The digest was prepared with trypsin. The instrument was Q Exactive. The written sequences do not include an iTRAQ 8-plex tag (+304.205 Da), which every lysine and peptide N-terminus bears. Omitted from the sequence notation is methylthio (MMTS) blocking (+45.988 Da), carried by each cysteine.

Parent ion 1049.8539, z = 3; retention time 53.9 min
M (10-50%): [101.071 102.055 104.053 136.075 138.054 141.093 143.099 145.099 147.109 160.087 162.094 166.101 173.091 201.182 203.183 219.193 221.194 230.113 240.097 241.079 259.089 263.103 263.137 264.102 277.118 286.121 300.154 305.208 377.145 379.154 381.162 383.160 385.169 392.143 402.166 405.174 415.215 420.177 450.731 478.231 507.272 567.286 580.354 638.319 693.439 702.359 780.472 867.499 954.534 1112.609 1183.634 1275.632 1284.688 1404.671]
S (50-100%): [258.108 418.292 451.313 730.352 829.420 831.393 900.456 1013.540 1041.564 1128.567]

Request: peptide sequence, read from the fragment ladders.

The precursor ion (m/z 1049.8539, charge 3+) has a neutral mass of 3146.540 Da.

The y series is read from the C-terminus and starts from water plus a proton (19.018):
y1 451.313: +432.295 = K(+304.21)
y2 580.354: +129.041 = E
y3 693.439: +113.085 = L/I
y4 780.472: +87.033 = S
y5 867.499: +87.027 = S
y6 954.534: +87.035 = S
y7 1041.564: +87.030 = S
y8 1112.609: +71.045 = A
y9 1183.634: +71.025 = A
y10 1284.688: +101.054 = T
Gap from the last y ion to MH+: 1862.86 = a gap, left open

b series, read from the N-terminus, beginning at a proton (1.007):
b1 418.292: +417.285 = L/I with the terminal +304.21
b2 567.286: +148.994 = C(+45.99)
b3 730.352: +163.066 = Y
b4 829.420: +99.068 = V
b5 900.456: +71.036 = A
b6 1013.540: +113.084 = L/I
b7 1128.567: +115.027 = D
b8 1275.632: +147.065 = F
b9 1404.671: +129.039 = E

The complement of y 1284.688 lies 459.20 from b 1404.671: a gap, left open

The steps fix LCYVALDFE<459.20>TAASSSSLEK, where a mass stands for residues that they leave open. Each L may be isoleucine.

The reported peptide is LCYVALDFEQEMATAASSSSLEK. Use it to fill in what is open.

459.20: QEMA, 459.179 by calculation
Its calculated mass is 3146.544 Da, and the precursor gives 3146.540.

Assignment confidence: 99%
Fragment annotation: 1128.567 b7 | 829.420 b4 | 451.313 y1 | 900.456 b5 | 418.292 b1 | 1013.540 b6 | 258.108 int(EQ) | 730.352 b3 | 1041.564 y7 | 1404.671 b9 | 954.534 y6 | 867.499 y5 | 1112.609 y8 | 580.354 y2 | 240.097 int(EQ-18) | 780.472 y4 | 101.071 immonium Q | 1275.632 b8 | 277.118 int(FE) | 305.208 cleaved tag | 567.286 b2 | 693.439 y3 | 300.154 int(ALD) | 263.137 int(YV) | 1284.688 y10 | 392.143 int(DFE) | 1183.634 y9 | 102.055 immonium E | 230.113 int(AAS) | 263.103 int(DF) | 405.174 int(FEQ) | 104.053 immonium M | 136.075 immonium Y | 173.091 int(AT) | 702.359 a3